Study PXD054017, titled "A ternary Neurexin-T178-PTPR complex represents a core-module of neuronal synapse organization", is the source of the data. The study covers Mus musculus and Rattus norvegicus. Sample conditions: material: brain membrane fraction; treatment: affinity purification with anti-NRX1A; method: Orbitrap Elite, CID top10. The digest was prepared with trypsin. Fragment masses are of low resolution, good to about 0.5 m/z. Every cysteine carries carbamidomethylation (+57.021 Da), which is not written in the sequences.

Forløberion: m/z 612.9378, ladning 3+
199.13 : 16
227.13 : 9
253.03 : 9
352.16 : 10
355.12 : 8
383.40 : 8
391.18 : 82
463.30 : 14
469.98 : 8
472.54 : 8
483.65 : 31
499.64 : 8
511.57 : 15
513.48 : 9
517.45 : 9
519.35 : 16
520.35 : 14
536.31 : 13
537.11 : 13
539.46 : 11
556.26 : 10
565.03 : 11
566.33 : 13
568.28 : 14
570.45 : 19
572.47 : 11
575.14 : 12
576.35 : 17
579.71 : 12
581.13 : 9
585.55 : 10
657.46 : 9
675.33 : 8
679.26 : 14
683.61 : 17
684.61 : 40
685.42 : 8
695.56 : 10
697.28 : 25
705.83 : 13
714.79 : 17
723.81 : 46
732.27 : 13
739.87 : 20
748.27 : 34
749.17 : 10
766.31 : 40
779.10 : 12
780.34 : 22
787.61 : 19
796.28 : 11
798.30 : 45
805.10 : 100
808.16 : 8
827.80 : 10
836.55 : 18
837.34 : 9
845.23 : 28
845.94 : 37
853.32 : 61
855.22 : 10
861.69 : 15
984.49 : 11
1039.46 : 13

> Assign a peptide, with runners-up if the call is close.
{"DHAQSSATWSCSQPFK": "confident"}

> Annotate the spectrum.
{"253.03": "b2", "391.18": "y3", "483.65": "b9-H2O++", "519.35": "y4", "536.31": "b10++", "679.26": "b7-H2O", "697.28": "b7", "714.79": "b13-H2O++", "723.81": "b13++", "748.27": "y6-H2O or y13-H2O++", "766.31": "y6", "780.34": "b8-H2O", "798.30": "b8", "845.94": "b15++", "853.32": "y7", "861.69": "y15++", "1039.46": "y8"}

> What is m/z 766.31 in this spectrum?
At m/z 766.31 the ion is y6, which denotes the last 6 residues (CSQPFK), charge 1+.

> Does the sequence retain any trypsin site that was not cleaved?
None were missed.

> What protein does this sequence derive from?
Neurexophilin-3 (Nxph3, Q91VX5, Mus musculus), residues 202 to 217; it is shared, with other genes numbering 1.